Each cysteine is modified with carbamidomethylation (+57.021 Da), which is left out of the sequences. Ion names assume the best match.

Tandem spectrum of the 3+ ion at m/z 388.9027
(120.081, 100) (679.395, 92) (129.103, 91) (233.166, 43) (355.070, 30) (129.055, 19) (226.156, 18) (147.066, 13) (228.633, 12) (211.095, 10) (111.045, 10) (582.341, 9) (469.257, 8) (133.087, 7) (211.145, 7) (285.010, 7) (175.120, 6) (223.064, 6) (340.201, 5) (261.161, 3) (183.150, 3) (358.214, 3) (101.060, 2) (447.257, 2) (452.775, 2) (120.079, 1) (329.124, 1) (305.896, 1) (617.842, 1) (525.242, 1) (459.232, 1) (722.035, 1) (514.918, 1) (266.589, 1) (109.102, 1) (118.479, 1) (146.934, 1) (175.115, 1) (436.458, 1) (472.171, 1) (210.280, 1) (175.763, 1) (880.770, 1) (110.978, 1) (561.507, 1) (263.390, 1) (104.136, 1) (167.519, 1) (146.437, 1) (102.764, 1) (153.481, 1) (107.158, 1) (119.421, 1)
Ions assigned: 175.120 (y1); 469.257 (y3); 582.341 (y4); 679.395 (y5); 340.201 (y5++); 452.775 (y7++); 261.161 (b2); 358.214 (b3); 233.166 (a2); 183.150 (internal-LP-CO); 211.145 (internal-LP); 226.156 (internal-PK); 120.081 (imm F)
ID: FLPKPLFFR
Est. probability: 99%
Mods: none
Chemical formula: C61H89N13O10
Error: +0.6 ppm
Matched intensity: 55%
Cleavages seen: 6 of 8
Protein: Ribosomal RNA processing protein 1 homolog B (Rrp1b, Q91YK2)
Protein positions: 615-623
Species: Mus musculus
Precursor neutral mass: 1163.686 Da
Stretches of unproven order: F1-L2

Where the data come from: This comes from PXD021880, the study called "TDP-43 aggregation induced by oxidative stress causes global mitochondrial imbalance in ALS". Sample source (organism): Mus musculus. The proteins were cleaved with trypsin. Measured on Q Exactive HF. Charge deconvolution was applied to those fragments whose charge was readable.